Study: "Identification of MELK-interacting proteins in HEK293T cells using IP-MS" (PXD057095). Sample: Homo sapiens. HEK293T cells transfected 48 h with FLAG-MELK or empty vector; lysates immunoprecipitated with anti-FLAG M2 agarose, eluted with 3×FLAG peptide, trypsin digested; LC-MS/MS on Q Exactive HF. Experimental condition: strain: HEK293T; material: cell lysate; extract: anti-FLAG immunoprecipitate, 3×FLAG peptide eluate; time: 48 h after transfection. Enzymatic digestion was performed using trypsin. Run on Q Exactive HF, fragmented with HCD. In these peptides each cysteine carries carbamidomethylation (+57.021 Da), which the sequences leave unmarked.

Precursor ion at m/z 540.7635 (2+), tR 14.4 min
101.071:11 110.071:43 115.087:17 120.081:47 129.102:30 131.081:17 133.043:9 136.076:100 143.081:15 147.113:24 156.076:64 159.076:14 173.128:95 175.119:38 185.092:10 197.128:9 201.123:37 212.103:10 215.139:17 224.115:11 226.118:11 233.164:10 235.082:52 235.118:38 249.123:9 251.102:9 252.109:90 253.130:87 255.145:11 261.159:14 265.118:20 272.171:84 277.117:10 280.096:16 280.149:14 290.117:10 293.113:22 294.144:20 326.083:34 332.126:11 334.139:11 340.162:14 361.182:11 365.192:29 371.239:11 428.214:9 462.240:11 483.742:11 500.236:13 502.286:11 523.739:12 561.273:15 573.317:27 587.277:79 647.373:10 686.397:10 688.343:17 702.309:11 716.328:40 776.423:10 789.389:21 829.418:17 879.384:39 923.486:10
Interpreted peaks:
156.076 → y1
253.130 → y2
340.162 → y3
716.328 → y6
829.418 → y7
483.742 → y8^2
252.109 → b2
365.192 → b3
235.118 → y2-18
235.082 → b2-17
224.115 → a2
101.071 → immonium Q
110.071 → immonium H
120.081 → immonium F
Putative peptide: NHLTQFSPH (firm)
Modifications: none | Theoretical neutral mass: 1079.5148 Da | Share of listed intensity explained: 34% | Backbone bonds with an ion: 6 of 8 | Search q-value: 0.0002 | Protein match: Glycogen debranching enzyme (AGL, P35573) | Position in protein: 865-873 | Species: Homo sapiens | Termini: one end was not made by the enzyme | Stretches of unproven order: T4-F6